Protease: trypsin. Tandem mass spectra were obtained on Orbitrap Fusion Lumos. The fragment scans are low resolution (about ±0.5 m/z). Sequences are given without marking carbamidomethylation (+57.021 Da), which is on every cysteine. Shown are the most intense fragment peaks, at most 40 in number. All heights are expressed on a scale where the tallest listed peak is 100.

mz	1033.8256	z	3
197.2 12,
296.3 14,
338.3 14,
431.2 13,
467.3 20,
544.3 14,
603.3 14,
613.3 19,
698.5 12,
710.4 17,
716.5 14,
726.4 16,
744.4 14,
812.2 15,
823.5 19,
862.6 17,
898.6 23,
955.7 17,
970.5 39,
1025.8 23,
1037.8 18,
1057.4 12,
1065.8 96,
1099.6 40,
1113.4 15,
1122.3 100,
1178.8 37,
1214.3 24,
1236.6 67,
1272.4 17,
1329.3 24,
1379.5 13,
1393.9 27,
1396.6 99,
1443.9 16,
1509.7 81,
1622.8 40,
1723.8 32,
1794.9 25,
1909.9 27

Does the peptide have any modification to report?
Nope.

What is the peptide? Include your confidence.
1. ITVEDDAIIGYDATLLCHEFLQDEYR (prob. 99%)

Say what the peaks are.
y(2) = 338.3, y(3) = 467.3, y(5) = 710.4, y(6) = 823.5, y(8) = 1099.6, y(9) = 1236.6, y(10) = 1396.6, y(11) = 1509.7, y(12) = 1622.8, y(12)++ = 812.2, y(13) = 1723.8, y(13)++ = 862.6, y(14) = 1794.9, y(15) = 1909.9, y(15)++ = 955.7, y(18)++ = 1122.3, y(19)++ = 1178.8, y(20)++ = 1214.3, y(22)++ = 1329.3, y(23)++ = 1393.9, b(7) = 744.4, y(10)-NH3 = 1379.5, b(2)-H2O = 197.2, b(3)-H2O = 296.3, b(7)-H2O = 726.4, a(7) = 716.5, y(7) or b(9) = 970.5, y(17)++ or b(19)++ = 1065.8

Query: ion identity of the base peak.
Ion: y(18)++. m/z: 1122.3. Corresponds to the last 18 residues (IGYDATLLCHEFLQDEYR), charge 2+.

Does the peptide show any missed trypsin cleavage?
Zero missed sites.

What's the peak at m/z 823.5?
What appears at m/z 823.5 is y(6), namely the last 6 residues (LQDEYR), charge 1+.

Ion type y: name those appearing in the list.
y2, y3, y5, y6, y8, y9, y10, y11, y12, y13, y14, y15, y18, y19, y20, y22 and y23.